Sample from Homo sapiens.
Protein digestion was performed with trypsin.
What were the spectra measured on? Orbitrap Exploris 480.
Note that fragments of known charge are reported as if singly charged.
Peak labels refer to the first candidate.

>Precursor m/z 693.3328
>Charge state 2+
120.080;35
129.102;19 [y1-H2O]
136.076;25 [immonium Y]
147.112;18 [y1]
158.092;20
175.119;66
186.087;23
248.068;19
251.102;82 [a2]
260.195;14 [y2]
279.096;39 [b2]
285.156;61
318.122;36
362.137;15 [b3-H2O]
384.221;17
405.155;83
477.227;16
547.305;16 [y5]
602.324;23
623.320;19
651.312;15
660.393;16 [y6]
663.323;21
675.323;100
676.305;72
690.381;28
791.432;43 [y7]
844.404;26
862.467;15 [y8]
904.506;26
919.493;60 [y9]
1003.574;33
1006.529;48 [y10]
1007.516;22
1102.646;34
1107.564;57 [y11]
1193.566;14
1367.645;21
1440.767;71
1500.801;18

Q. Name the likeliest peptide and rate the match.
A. DYTSGAMLTGELK
ID confidence: 0.99

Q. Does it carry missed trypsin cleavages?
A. Count: 0.

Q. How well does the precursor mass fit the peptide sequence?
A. The mass error is -2.4 ppm, as the calculated m/z is 693.3345.

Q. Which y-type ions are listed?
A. y1, y2, y5, y6, y7, y8, y9, y10 and y11.

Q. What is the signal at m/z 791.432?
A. m/z 791.432: y7, the last 7 residues (MLTGELK), charge 1+.